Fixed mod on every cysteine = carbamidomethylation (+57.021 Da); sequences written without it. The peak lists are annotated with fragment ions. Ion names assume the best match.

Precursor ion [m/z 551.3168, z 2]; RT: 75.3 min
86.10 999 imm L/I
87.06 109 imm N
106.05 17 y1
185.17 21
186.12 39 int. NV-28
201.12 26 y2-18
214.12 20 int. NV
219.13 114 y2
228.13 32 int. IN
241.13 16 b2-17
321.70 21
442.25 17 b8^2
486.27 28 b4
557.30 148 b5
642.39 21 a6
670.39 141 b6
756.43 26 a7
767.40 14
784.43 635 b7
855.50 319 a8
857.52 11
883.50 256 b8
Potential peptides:
1. TRVEAINVIS (confident)
Calculated mass: 1100.6190 Da; Precursor error: +0.1 ppm; Explained intensity: 98%; Backbone bonds with an ion: 6 of 9; Observed mass: 1100.619 Da; Stretches of unproven order: T1-E4

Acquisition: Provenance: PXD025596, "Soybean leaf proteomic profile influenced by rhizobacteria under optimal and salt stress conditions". The sample analysed here came from Glycine max. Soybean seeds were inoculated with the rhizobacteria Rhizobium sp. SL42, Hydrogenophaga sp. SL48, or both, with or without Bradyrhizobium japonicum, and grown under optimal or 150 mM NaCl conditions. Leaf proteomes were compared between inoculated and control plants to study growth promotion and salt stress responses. Sample details: material: leaf; setting: growth chamber, vermiculite; time: 28 days after planting. Protein digestion was performed with trypsin. Run on Q Exactive HF.